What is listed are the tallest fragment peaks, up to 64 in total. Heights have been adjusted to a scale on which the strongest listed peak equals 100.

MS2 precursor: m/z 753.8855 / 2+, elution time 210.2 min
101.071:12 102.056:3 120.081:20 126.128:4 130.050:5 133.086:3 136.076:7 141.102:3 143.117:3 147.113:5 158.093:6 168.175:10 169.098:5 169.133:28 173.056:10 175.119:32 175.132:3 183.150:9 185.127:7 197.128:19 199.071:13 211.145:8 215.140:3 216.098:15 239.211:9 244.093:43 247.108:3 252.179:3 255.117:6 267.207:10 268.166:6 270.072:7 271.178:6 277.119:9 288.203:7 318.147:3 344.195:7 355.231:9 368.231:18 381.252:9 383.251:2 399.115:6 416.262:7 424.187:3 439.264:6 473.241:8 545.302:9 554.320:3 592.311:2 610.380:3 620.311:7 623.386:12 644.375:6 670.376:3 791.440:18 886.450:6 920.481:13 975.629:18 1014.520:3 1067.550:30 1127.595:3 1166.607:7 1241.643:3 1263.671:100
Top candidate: [+43.0058]-Q[+0.9840]APVFEFVEQLR
How sure: 0.99
Mods: carbamylation on the N-terminus and deamidation on Q1
Molecular formula: C69H103N17O21
Theoretical neutral mass: 1505.7514 Da
Precursor error: +3.3 ppm
Share of listed intensity explained: 65%
From protein: Fatty acid synthase (FASN, P49327)
Position in protein: 655-666
Taxon: Homo sapiens
Observed mass: 1505.756 Da
Assigned peaks: {"imm(Q)": 101.071, "imm(E)": 102.056, "imm(F)": 120.081, "int(AP-CO)": 141.102, "y1-NH3": 158.093, "int(AP)": 169.098, "int(PV-CO)": 169.133, "b1": 173.056, "y1": 175.119, "int(PV)": 197.128, "a2": 216.098, "b2": 244.093, "int(APV)": 268.166, "y2-NH3": 271.178, "int(FE)": 277.119, "y2": 288.203, "int(PVF)": 344.195, "y3": 416.262, "int(FEF)": 424.187, "int(PVFE)": 473.241, "y4": 545.302, "int(PVFEF)": 620.311, "y5": 644.375, "y6": 791.440, "y7": 920.481, "y8": 1067.550, "y10": 1263.671}

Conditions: This one is from Homo sapiens. Sample conditions: material: breast tumour tissue (FFPE) spiked with super-SILAC mix. Fragmentation method: HCD.